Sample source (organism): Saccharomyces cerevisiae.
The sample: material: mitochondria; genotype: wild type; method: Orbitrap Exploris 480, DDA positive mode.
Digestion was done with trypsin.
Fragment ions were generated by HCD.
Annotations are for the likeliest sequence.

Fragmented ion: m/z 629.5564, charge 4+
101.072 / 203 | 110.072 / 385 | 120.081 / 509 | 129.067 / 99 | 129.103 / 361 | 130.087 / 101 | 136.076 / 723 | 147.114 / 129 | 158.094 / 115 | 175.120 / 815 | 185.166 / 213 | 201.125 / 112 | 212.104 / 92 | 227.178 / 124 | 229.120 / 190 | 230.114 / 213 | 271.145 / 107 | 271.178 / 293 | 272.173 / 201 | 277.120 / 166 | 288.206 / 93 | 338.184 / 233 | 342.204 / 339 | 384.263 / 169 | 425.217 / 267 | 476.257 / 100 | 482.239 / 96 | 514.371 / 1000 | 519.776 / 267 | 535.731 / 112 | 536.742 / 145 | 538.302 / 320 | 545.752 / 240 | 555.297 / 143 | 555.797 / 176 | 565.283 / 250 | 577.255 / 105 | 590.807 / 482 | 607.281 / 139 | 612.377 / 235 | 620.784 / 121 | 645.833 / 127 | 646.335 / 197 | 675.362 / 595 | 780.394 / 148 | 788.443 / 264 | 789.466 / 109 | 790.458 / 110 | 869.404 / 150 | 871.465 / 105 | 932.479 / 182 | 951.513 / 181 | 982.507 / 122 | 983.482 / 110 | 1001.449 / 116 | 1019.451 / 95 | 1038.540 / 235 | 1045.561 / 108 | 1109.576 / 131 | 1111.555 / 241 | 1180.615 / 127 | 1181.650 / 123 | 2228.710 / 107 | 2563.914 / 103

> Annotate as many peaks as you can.
Q immonium	101.072
H immonium	110.072
Y immonium	136.076
y1-NH3	158.094
y1	175.120
internal-SL	201.125
internal-TQ-H2O	212.104
internal-TQ	230.114
y2	338.184
y3	425.217
y7++	476.257
y8++	519.776
y4	538.302
y9++	555.297
y9++ 13C	555.797
y10++	590.807
y11-H2O++	645.833
y11-NH3++	646.335
y5	675.362
y6	788.443
y7	951.513
b10-H2O	1001.449
b10	1019.451
y8	1038.540
y9	1109.576
y10	1180.615

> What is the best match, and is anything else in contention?
  YTEHSLGSGSSTQAASYIHLSYR (confident)

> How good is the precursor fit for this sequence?
The deviation from the calculated m/z of 629.5517 is +7.5 ppm.

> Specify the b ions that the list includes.
b10.

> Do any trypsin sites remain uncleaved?
Missed sites: 0.